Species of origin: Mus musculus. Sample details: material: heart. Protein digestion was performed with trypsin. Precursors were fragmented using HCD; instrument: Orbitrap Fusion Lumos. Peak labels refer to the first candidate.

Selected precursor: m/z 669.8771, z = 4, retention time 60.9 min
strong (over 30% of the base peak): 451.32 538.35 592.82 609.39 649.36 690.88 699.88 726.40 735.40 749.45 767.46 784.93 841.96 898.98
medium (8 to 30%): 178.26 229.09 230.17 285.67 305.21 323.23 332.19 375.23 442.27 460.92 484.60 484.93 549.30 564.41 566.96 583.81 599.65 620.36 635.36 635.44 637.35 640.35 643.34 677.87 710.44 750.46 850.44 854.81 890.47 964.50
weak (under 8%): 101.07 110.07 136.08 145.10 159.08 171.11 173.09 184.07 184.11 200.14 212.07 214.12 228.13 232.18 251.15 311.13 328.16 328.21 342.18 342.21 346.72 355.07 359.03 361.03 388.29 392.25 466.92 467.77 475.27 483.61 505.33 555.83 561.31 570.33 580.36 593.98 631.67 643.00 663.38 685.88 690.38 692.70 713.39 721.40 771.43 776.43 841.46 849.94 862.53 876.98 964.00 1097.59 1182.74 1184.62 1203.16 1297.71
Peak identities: 451.32 (y1 +K(+304.21)), 538.35 (y2 +S), 609.39 (y3 +A), 710.44 (y4 +T), 767.46 (y5 +G), 663.38 (b3 +(+304.21)-RSD), 332.19 (b3(2+)), 467.77 (b6(2+) +TGL), 1097.59 (b7 +Y), 549.30 (b7(2+)), 1184.62 (b8 +S), 592.82 (b8(2+)), 1297.71 (b9 +I), 649.36 (b9(2+)), 699.88 (b10(2+) +T), 735.40 (b11(2+) +A), 784.93 (b12(2+) +V), 841.96 (b13(2+) +N), 898.98 (b14(2+) +N), 346.72 (y4-18(2+)), 749.45 (y5-18), 375.23 (y5-18(2+)), 862.53 (y6-18), 583.81 (b8-18(2+)), 640.35 (b9-18(2+)), 690.88 (b10-18(2+)), 726.40 (b11-18(2+)), 776.43 (b12-17(2+)), 890.47 (b14-17(2+)), 145.10 (internal TA-28), 159.08 (internal TG), 171.11 (internal GL), 173.09 (internal TA), 200.14 (internal NL-28), 214.12 (internal VN), 228.13 (internal NL), 229.09 (internal NN), 328.16 (internal VNN), 342.18 (internal NNL), 136.08 (Imm-Y), 305.21 (whole tag)
Best hit: (+304.21)-RSDTGLYSITAVNNLGTASK(+304.21) (prob. 0.99)
PTMs: a TMTpro tag on the N-terminus and a TMTpro tag on K20; Chemical formula: C103[13C]14H196N28[15N]4O38; Mass error: +2.0 ppm; Share of listed intensity explained: 68%; Cleavages seen: 15 of 19